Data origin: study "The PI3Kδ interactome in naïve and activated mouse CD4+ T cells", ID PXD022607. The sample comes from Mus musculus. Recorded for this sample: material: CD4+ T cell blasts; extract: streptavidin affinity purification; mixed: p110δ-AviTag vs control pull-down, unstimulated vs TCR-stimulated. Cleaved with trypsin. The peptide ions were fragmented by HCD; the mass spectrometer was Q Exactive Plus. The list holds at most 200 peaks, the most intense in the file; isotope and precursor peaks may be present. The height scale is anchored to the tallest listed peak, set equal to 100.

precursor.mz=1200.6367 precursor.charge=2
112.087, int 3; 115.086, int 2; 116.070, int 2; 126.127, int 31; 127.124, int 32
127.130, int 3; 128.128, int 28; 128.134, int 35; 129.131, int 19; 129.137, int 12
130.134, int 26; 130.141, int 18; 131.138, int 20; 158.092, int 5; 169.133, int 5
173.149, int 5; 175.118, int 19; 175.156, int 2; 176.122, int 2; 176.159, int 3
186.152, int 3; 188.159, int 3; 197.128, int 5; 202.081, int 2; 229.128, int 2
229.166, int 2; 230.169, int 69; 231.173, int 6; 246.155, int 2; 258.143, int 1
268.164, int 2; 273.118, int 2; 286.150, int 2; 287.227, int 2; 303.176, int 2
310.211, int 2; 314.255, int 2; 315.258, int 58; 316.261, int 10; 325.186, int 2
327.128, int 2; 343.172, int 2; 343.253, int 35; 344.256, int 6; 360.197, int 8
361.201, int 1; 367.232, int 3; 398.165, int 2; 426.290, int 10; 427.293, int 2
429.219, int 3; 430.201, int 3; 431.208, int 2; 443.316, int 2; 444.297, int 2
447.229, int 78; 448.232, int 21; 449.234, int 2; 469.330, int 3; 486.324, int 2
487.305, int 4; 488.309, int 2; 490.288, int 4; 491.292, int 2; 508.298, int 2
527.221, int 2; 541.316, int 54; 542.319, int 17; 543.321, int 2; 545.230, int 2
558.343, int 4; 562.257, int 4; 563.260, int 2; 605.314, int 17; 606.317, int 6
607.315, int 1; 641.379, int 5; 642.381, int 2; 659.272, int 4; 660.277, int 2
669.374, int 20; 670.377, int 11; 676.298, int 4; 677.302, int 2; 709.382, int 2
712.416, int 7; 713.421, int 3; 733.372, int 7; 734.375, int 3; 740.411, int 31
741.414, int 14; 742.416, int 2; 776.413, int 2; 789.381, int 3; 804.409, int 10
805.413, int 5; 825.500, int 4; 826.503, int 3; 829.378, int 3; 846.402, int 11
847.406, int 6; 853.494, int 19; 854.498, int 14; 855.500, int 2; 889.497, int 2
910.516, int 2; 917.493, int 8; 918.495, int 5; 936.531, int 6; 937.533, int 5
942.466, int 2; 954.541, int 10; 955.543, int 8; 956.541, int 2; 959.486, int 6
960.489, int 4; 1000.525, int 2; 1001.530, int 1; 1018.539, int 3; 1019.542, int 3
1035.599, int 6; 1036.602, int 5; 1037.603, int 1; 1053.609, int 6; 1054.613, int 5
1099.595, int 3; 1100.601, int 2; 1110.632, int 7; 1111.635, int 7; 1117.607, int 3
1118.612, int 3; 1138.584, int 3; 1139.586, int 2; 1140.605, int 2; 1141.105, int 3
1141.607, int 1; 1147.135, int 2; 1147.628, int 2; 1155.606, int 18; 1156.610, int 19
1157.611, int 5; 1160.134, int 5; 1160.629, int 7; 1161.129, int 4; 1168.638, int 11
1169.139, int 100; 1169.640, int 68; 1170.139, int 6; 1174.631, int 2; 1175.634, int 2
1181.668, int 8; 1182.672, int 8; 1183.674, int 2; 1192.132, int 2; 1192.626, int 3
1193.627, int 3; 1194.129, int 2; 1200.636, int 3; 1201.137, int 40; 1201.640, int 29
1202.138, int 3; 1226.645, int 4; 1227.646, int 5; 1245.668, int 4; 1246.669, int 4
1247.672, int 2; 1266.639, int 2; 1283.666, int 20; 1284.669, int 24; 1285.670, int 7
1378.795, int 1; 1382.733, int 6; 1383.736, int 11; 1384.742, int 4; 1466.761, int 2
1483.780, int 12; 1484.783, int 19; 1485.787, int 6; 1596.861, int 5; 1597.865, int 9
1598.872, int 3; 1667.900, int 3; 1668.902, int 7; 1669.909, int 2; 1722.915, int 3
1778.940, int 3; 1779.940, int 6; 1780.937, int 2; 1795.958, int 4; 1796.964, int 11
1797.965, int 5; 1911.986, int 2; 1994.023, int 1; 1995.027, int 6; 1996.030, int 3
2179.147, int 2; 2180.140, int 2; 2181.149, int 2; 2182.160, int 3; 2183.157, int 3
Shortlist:
1) (tmt)-IM(ox)DQAITVGAPVIGLNDSGGAR	0.99
Molecular formula: C99[13C]4H175N28[15N]O34S; Precursor error: -3.9 ppm; Explained intensity: 73%; Bonds covered: 20 of 21; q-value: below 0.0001; Source protein: Propionyl-CoA carboxylase beta chain, mitochondrial (Pccb, Q99MN9); Residues: 146-167; Species: Mus musculus; Order not fixed by the main ion series: P11-V12
Annotation: 447.229 y5 | 230.169 cleaved tag | 315.258 a1 | 541.316 b3-CH4SO | 128.134 reporter ion | 343.253 b1 | 127.124 reporter ion | 126.127 reporter ion | 740.411 b5-CH4SO | 128.128 reporter ion | 130.134 reporter ion | 1284.669 y14 isotope | 448.232 y5 isotope | 1283.666 y14 | 669.374 b4-CH4SO | 131.138 reporter ion | 853.494 b6-CH4SO | 1156.610 b9-H2O | 1484.783 y16 isotope | 175.118 y1 | 129.131 reporter ion | 1155.606 y12 | 130.141 reporter ion | 542.319 b3-CH4SO isotope | 605.314 b3 | 741.414 b5-CH4SO isotope | 854.498 b6-CH4SO isotope | 129.137 reporter ion | 1483.780 y16 | 1168.638 prec-CH4SO 2+ | 846.402 y9 | 670.377 b4-CH4SO isotope | 316.261 a1 isotope | 954.541 b7-CH4SO | 426.290 b2-CH4SO | 804.409 b5 | 1597.865 y17 isotope | 917.493 b6 | 1181.668 b10-CH4SO | 955.543 b7-CH4SO isotope | 360.197 y4 | 1182.672 b10-CH4SO isotope | 1285.670 y14 2nd isotope | 1111.635 b9-CH4SO isotope | 733.372 b4 | 1110.632 b9-CH4SO | 1382.733 y15 | 344.256 b1 isotope | 606.317 b3 isotope | 1485.787 y16 2nd isotope | 959.486 y10 | 231.173 cleaved tag isotope | 1053.609 b8-CH4SO | 1779.940 y19-NH3 isotope | 847.406 y9 isotope | 158.092 y1-NH3 | 169.133 internal PV-CO | 1227.646 b10-H2O | 197.128 internal PV | 805.413 b5 isotope | 1054.613 b8-CH4SO isotope | 918.495 b6 isotope | 1596.861 y17 | 1157.611 b9-H2O isotope | 676.298 y7 | 960.489 y10 isotope | 562.257 y6 | 490.288 b2 | 659.272 y7-NH3 | 1226.645 y13 | 1795.958 y19 | 1245.668 b10 | 1246.669 b10 isotope | 430.201 y5-NH3 | 367.232 internal PVIG | 1192.626 prec-NH3 2+ isotope | 112.087 Imm-R-NH3 | 1019.542 b7 isotope | 734.375 b4 isotope | 1018.539 b7 | 1778.940 y19-NH3 | 429.219 y5-H2O | 1118.612 b8 isotope | 1598.872 y17 2nd isotope | 127.130 reporter ion | 1138.584 y12-NH3 | 1667.900 y18 | 789.381 y8 | 1200.636 prec 2+ | 1117.607 b8 | 829.378 y9-NH3 | 1099.595 b8-H2O | 286.150 y3-NH3 | 303.176 y3 | 776.413 a5 | 1139.586 y12-NH3 isotope | 343.172 y4-NH3 | 1174.631 b9 | 273.118 internal SGGA | 1192.132 prec-NH3 2+ | 1780.937 y19-NH3 2nd isotope | 1000.525 b7-H2O | 545.230 y6-NH3 | 202.081 internal SGG | 1175.634 b9 isotope | 427.293 b2-CH4SO isotope | 310.211 internal PVI | 742.416 b5-CH4SO 2nd isotope | 325.186 internal VGAP | 1100.601 b8-H2O isotope | 1183.674 b10-CH4SO 2nd isotope | 229.128 y2-NH3 | 246.155 y2 | 176.122 y1 isotope | 1466.761 y16-NH3 | 543.321 b3-CH4SO 2nd isotope | 449.234 y5 2nd isotope | 268.164 internal APV | 956.541 b7-CH4SO 2nd isotope | 855.500 b6-CH4SO 2nd isotope | 677.302 y7 isotope | 889.497 a6 | 431.208 y5-NH3 isotope | 1266.639 y14-NH3 | 491.292 b2 isotope | 942.466 y10-NH3 | 563.260 y6 isotope | 1247.672 b10 2nd isotope | 660.277 y7-NH3 isotope | 1001.530 b7-H2O isotope | 258.143 internal TVG | 607.315 b3 2nd isotope | 361.201 y4 isotope | 1994.023 y21-CH4SO